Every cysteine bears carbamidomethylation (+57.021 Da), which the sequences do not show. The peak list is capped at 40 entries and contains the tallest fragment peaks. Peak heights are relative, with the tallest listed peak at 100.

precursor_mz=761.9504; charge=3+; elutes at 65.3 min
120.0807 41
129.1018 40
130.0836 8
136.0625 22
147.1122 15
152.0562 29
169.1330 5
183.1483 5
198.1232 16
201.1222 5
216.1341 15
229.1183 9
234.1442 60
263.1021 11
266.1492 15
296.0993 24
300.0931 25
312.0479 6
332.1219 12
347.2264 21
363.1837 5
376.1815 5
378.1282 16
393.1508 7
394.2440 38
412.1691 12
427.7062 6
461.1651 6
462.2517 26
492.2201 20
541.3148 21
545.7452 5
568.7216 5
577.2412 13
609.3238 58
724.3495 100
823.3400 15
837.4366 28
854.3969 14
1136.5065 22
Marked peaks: 147.1122 y1, 234.1442 y2, 347.2264 y3, 462.2517 y4, 609.3238 y5, 724.3495 y6, 837.4366 y7, 296.0993 b2, 393.1508 b3, 492.2201 b4, 461.1651 b7²⁺, 129.1018 y1-H2O, 216.1341 y2-H2O, 1136.5065 y10-H3PO4, 198.1232 b2-H3PO4, 394.2440 b4-H3PO4, 541.3148 b5-H3PO4, 823.3400 b7-H3PO4, 412.1691 b7-H3PO4²⁺, 201.1222 int(IS), 229.1183 int(DL), 263.1021 int(DF), 378.1282 int(DFD), 120.0807 imm(F)
Top candidate: KS[Phospho]PVFS[Phospho]DEDS[Phospho]DLDFDISK
Probability: 0.98
Molecular formula: C89H137N20O44P3; Calculated mass: 2282.8310 Da; Explained intensity: 78%; Cleavages seen: 11 of 17; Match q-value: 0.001; Protein: U3 small nucleolar ribonucleoprotein protein MPP10 (MPHOSPH10, O00566); Taxon: Homo sapiens; Residues whose order the peaks leave open: K1-S2, F5-D7, E8-D11

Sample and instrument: Sample species: Homo sapiens. Sample conditions: material: cancer cell line. Digestion enzyme: trypsin. The measurements were made on Q Exactive Plus.